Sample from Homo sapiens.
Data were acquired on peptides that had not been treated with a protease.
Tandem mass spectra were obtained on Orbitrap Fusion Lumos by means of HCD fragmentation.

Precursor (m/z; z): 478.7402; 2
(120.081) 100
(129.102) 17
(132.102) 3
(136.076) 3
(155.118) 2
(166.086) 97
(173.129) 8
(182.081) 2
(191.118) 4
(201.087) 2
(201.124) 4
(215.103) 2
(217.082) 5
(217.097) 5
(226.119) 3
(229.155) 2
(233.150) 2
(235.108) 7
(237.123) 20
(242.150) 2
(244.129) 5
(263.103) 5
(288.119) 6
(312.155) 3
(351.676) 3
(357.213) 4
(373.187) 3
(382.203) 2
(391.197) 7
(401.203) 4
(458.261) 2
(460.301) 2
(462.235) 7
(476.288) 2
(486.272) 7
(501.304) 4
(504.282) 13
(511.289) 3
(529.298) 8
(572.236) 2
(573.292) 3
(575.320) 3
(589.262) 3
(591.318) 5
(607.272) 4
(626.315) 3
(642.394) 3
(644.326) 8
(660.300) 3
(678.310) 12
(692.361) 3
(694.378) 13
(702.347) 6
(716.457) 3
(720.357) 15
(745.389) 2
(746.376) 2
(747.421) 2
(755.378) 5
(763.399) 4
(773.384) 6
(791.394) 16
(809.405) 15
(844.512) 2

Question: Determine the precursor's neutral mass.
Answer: Taking the proton mass 1.00728 off the m/z and then multiplying by 2 gives 955.466 Da.

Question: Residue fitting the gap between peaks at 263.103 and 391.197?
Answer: The residue matching the gap of 128.094 is lysine (K), residue mass 128.095.

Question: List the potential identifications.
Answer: FDKISEAF (99%)

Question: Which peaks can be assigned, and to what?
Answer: F immonium (120.081), y1 (166.086), IS-CO internal (173.129), EA internal (201.087), IS internal (201.124), SE internal (217.082), a2 (235.108), y2 (237.123), b4-NH3++ (244.129), b2 (263.103), SEA internal (288.119), b6-H2O++ (351.676), DKI internal (357.213), b3-H2O (373.187), b3 (391.197), ISEA internal (401.203), KISE internal (458.261), a4 (476.288), b4-H2O (486.272), b4 (504.282), b5 (591.318), a6 (692.361), y6 (694.378), b6-H2O (702.347), b6 (720.357), a7 (763.399), b7-H2O (773.384), b7 (791.394), y7 (809.405)

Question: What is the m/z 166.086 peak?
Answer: The peak at m/z 166.086 is the ion y1, which here means the last residue (F), charge 1+.

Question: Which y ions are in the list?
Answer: y1, y2, y6 and y7.

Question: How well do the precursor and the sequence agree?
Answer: Expected m/z 478.7398; deviation +0.8 ppm.

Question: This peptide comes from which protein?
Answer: All-trans-retinol dehydrogenase [NAD(+)] ADH4 (ADH4, P08319), residues 358 to 365.